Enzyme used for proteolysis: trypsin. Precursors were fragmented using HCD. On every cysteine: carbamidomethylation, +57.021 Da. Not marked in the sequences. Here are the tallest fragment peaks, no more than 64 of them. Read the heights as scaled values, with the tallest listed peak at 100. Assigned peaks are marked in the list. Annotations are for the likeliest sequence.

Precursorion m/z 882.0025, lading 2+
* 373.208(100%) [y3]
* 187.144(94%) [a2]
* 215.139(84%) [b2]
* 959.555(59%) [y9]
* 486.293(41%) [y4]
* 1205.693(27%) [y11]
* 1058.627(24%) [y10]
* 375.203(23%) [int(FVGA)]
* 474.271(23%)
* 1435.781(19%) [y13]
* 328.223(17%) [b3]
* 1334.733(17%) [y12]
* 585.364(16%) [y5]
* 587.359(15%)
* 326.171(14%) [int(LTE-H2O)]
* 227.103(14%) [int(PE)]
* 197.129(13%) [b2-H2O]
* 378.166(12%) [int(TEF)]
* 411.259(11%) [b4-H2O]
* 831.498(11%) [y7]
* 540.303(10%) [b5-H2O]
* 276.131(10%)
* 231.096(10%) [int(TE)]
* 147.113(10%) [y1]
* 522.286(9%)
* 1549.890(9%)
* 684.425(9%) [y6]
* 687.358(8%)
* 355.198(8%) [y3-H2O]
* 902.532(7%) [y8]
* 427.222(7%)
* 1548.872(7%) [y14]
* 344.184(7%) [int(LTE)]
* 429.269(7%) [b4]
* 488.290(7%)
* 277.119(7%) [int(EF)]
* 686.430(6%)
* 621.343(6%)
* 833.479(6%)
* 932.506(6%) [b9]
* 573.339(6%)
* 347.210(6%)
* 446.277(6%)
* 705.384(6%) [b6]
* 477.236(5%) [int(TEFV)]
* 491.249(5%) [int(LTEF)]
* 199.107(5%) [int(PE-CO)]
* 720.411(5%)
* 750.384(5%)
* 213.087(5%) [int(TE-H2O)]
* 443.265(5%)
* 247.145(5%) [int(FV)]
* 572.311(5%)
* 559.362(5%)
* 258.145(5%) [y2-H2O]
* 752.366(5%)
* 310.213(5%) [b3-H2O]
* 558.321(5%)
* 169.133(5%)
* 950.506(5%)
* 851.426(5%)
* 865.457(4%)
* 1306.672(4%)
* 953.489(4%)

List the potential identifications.
TILTEFVGAFVVLPEK
Assignment confidence: firm, 99%

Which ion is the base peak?
That's y3 at m/z 373.208, in other words the last 3 residues (PEK), charge 1+.

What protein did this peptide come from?
PilZ domain-containing protein (AZI86_10075, A0A150WS41, Bdellovibrio bacteriovorus), residues 49 to 64 (shared; other genes: 2).